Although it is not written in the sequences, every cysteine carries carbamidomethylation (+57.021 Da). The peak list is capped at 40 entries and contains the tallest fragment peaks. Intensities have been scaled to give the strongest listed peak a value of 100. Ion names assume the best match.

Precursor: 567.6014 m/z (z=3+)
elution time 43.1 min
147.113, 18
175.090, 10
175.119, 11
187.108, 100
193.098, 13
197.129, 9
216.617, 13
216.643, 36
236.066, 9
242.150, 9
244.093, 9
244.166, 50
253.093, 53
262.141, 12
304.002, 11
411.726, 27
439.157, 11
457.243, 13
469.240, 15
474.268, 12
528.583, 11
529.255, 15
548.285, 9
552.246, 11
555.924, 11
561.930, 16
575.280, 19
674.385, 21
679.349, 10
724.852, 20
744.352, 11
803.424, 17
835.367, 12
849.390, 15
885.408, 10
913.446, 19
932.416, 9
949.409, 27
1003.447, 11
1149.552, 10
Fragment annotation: 147.113 = y1, 253.093 = b2, 262.141 = y2, 411.726 = y7^2+, 439.157 = b4, 469.240 = y8^2+, 529.255 = y14^3+, 552.246 = b5, 561.930 = precursor-NH3^3+, 575.280 = y10^2+, 724.852 = y13^2+, 1149.552 = y10
Hits:
1. DHGELPN(deam)DGRFTVDK [98%]
Mods: deamidation on N7
Formula: C72H109N21O27
Calculated monoisotopic mass: 1699.7802 Da
Matched intensity: 31%
Bonds covered: 8 of 14
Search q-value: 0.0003
From protein: Neuronal cell adhesion molecule (NRCAM, A0A3Q1M3L7)
Protein positions: 578-592
Organism: Bos taurus
Precursor neutral mass: 1699.782 Da

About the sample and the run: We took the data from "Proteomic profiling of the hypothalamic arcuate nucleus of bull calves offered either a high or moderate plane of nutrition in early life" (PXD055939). The sample comes from Bos taurus. The sample: material: hypothalamic arcuate nucleus. The digest was prepared with trypsin. The instrument was Q Exactive HF, and the fragmentation method was HCD.